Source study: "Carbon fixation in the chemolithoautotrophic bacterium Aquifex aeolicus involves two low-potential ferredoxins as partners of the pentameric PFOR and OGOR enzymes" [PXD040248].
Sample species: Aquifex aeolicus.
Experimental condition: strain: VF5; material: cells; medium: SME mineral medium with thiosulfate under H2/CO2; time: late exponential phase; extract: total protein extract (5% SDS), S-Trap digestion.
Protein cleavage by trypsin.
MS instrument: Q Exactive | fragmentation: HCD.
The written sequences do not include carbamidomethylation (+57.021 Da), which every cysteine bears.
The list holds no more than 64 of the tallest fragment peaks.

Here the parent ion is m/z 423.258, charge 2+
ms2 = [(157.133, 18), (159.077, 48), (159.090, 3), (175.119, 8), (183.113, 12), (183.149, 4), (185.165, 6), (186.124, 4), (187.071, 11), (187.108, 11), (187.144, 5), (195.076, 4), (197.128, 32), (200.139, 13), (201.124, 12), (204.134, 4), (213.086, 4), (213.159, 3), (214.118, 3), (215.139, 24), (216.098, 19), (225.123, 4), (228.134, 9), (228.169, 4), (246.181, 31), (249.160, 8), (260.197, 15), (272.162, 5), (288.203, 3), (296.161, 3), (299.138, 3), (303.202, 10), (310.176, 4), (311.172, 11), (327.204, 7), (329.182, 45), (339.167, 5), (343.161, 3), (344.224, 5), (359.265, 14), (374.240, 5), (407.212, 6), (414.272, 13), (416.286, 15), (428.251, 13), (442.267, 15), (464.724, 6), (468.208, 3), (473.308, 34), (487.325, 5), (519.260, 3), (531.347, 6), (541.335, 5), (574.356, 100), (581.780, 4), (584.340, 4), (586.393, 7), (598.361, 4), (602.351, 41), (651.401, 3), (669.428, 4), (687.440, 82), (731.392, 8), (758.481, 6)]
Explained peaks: 246.181 (y2 +VK), 359.265 (y3 +I), 473.308 (y4 +N), 574.356 (y5 +T), 687.440 (y6 +I), 344.224 (y6(2+)), 758.481 (y7 +A), 159.077 (b2 +SA), 272.162 (b3 +I), 228.169 (y2-H2O), 669.428 (y6-H2O), 311.172 (internal ITN-H2O), 327.204 (internal NIV), 329.182 (internal ITN), 428.251 (internal TNIV), 442.267 (internal ITNI)
Hits:
* SAITNIVK (99%)
Modifications: none
Calculated mass: 844.5018 Da
Intensity explained: 51%
Backbone bonds with an ion: 6 of 7
From protein: Small ribosomal subunit protein uS8 (rpsH, O67566)
Species: Aquifex aeolicus
Stretches of unproven order: V7-K8